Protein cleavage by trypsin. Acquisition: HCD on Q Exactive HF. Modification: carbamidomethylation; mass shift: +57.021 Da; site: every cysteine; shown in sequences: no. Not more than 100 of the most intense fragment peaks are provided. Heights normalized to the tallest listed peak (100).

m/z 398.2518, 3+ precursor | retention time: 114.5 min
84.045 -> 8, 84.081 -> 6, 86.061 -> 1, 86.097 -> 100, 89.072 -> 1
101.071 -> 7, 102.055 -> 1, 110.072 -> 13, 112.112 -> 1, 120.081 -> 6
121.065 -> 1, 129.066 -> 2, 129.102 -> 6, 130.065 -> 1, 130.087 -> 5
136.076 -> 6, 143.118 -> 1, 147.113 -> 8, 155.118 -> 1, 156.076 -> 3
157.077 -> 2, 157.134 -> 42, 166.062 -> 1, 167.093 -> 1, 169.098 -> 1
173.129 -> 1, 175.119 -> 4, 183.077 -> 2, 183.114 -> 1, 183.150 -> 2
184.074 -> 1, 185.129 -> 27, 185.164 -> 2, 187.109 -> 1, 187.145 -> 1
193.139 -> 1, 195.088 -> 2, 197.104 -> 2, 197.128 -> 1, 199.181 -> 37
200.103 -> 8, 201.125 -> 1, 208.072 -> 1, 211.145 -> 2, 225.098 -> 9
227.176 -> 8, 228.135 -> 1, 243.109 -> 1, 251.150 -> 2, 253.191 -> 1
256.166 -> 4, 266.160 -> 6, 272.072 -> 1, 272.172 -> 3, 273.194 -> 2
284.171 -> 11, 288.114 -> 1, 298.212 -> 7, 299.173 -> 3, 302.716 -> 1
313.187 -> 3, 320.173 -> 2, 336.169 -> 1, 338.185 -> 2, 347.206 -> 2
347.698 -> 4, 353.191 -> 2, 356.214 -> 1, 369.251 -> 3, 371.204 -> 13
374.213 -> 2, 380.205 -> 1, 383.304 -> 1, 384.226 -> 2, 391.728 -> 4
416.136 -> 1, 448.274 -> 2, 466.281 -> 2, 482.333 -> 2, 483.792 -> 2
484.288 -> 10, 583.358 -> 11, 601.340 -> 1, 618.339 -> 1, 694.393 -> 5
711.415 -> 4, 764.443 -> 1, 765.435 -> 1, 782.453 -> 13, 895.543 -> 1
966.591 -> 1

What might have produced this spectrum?
LIALAQVLSHK 0.99

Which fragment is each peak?
imm. Q-NH3 84.05
imm. K-NH3 84.08
imm. L/I 86.10
imm. Q 101.07
imm. H 110.07
y1-H2O 129.10
y1-NH3 130.09
y1 147.11
internal-IA-CO 157.13
internal-LS-CO 173.13
internal-LS-H2O 183.11
internal-IA 185.13
internal-SH-CO 197.10
a2 199.18
internal-AQ 200.10
internal-LS 201.13
internal-SH 225.10
b2 227.18
internal-QV 228.14
internal-ALA 256.17
y2-H2O 266.16
y2 284.17
b3 298.21
internal-AQV 299.17
internal-LAQ 313.19
internal-LSH-H2O 320.17
internal-LSH 338.19
y6-H2O++ 347.21
y6-NH3++ 347.70
y3-H2O 353.19
y6++ 356.21
internal-IALA 369.25
y3 371.20
internal-ALAQ 384.23
y7++ 391.73
y8++ 448.27
y4-H2O 466.28
b5 482.33
y9++ 483.79
y4 484.29
y5 583.36
y6-NH3 694.39
y6 711.42
y7-H2O 764.44
y7-NH3 765.44
y7 782.45
y8 895.54

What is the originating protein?
Calponin-homology (CH) domain-containing protein (fln-1, U4PBJ9, Caenorhabditis elegans), residues 60 to 70.